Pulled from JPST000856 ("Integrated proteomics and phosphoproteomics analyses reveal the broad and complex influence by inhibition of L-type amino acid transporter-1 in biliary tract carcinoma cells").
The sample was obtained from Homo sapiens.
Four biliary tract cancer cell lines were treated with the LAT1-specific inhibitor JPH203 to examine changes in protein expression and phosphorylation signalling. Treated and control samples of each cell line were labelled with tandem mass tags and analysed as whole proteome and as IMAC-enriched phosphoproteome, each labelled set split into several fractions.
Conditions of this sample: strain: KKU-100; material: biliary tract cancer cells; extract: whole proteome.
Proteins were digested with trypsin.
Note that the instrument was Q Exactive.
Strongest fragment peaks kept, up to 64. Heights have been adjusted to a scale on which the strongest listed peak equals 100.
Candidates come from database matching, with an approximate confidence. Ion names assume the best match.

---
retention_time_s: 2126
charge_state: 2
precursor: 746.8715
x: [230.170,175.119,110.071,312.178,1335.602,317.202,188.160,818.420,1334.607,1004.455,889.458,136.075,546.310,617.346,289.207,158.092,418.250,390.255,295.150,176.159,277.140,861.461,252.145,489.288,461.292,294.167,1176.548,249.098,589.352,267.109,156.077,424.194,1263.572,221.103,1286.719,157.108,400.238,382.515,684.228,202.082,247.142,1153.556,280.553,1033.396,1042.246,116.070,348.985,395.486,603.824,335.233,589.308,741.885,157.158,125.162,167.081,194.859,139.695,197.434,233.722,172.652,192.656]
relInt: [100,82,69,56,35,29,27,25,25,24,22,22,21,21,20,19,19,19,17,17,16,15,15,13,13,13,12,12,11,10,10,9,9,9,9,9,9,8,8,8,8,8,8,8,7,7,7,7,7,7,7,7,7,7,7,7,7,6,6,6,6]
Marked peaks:
230.170: whole tag
175.119: y1
110.071: Imm-H
312.178: y2
317.202: b1
818.420: b8
1004.455: y10
889.458: b9
136.075: Imm-Y
546.310: b4
617.346: b5
289.207: a1
158.092: y1-NH3
418.250: b2
390.255: a2
295.150: y2-NH3
861.461: a9
489.288: b3
461.292: a3
294.167: y2-H2O
1176.548: y12
249.098: internal EH-H2O
589.352: a5
267.109: internal EH
424.194: y3-NH3
157.108: y1-H2O
400.238: b2-H2O
202.082: internal SGG
Top candidate: [TMT6plex]-STAGASGGAYEHR, almost certain
Modifications: a TMT 6/10/11-plex tag on the N-terminus
Formula: C59[13C]4H98N19[15N]O22
Theoretical neutral mass: 1491.7269 Da
Cleavages seen: 9 of 12
Protein match: Heterogeneous nuclear ribonucleoprotein H (HNRNPH1, P31943)
Protein positions: 363-375
Protein's organism: Homo sapiens
Precursor neutral mass: 1491.728 Da
Specificity: one end was not made by the enzyme
Stretches of unproven order: S6-G8, Y10-E11